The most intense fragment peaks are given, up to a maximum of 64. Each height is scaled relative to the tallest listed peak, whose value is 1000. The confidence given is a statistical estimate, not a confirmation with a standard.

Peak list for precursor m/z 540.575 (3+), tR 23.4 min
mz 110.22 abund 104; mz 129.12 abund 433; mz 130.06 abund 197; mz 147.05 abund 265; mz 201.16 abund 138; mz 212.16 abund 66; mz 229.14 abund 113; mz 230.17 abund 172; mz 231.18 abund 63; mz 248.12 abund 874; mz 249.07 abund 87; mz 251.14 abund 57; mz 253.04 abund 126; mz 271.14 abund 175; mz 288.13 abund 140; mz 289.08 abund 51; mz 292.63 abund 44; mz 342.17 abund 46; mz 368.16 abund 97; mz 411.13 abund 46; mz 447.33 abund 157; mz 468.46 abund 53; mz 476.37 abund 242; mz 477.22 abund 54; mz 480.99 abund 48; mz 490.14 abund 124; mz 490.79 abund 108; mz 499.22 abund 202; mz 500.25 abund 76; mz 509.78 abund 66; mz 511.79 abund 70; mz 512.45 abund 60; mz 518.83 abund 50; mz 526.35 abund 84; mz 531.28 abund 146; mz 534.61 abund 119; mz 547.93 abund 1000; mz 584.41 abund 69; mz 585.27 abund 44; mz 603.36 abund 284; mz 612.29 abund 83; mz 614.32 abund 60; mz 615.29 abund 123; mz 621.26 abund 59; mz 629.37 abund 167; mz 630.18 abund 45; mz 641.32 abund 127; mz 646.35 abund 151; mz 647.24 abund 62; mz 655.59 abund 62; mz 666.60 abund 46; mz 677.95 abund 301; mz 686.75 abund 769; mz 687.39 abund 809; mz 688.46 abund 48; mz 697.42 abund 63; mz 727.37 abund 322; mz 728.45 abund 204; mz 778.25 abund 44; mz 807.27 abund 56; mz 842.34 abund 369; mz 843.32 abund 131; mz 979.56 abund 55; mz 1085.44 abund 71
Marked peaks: y1-H2O = 129.12 | y1 = 147.05 | y2-H2O = 230.17 | y2 = 248.12 | b2-NH3 = 271.14 | b2 = 288.13 | b3-NH3 = 368.16 | y7++ = 447.33 | b8++ = 490.14 | b4 = 499.22 | b4 iso1 = 500.25 | y4 = 526.35 | precursor-H2O+++ = 534.61 | b9++ = 547.93 | b5 = 612.29 | b10++ = 629.37 | y5 = 641.32 | b11-H2O++ = 677.95 | b11++ = 686.75 | b6 = 727.37 | y6 = 778.25 | b7 = 842.34 | b7 iso1 = 843.32 | b8 = 979.56
Best candidate: MRPNIDDHDYDTK - very high, 99%
Molecular formula: C67H102N20O25S
Calculated mass: 1618.7046 Da
Explained intensity: 59%
Bond coverage: 10 of 12
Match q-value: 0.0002

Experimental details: Species in the dataset: Rhizobium sp. Leaf68 and Sphingomonas sp. Leaf257. The protease here was trypsin. For these measurements the instrument was Orbitrap Fusion and fragmentation was done by HCD. Low-resolution MS/MS; allow 0.5 m/z on fragment masses.